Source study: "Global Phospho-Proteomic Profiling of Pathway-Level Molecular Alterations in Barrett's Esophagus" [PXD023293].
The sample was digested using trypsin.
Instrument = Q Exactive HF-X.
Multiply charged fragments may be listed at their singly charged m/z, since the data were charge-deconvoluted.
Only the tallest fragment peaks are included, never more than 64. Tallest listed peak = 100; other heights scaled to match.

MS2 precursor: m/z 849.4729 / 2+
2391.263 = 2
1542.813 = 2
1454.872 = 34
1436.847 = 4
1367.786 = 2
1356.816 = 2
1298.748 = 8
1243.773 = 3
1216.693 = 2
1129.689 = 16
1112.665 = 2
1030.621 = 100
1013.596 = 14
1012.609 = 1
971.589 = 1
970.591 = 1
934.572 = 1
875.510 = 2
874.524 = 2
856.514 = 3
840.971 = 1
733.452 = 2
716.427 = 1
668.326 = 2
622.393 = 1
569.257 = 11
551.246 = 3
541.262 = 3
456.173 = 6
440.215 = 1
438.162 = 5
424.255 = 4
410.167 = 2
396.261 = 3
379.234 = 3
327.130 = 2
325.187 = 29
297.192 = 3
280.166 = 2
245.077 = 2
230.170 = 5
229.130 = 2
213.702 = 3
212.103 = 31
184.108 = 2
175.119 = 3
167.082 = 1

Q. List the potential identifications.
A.
  EDPNLVPSISNK(+229.16)R	secure, 99%

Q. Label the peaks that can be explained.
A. y1 175.119 | internal PN-CO 184.108 | internal PN 212.103 | cleaved tag 230.170 | b2 245.077 | internal PNL 325.187 | internal DPN 327.130 | internal PNLV 424.255 | b4-H2O 438.162 | internal DPNL 440.215 | b4 456.173 | a5 541.262 | b5-H2O 551.246 | b5 569.257 | b6 668.326 | y4-NH3 716.427 | y4 733.452 | internal PSISNK(+229.16) 856.514 | y7-H2O 1012.609 | y7-NH3 1013.596 | y7 1030.621 | y8-NH3 1112.665 | y8 1129.689 | y10 1356.816 | y11-NH3 1436.847

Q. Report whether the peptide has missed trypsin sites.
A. n = 1; after K12.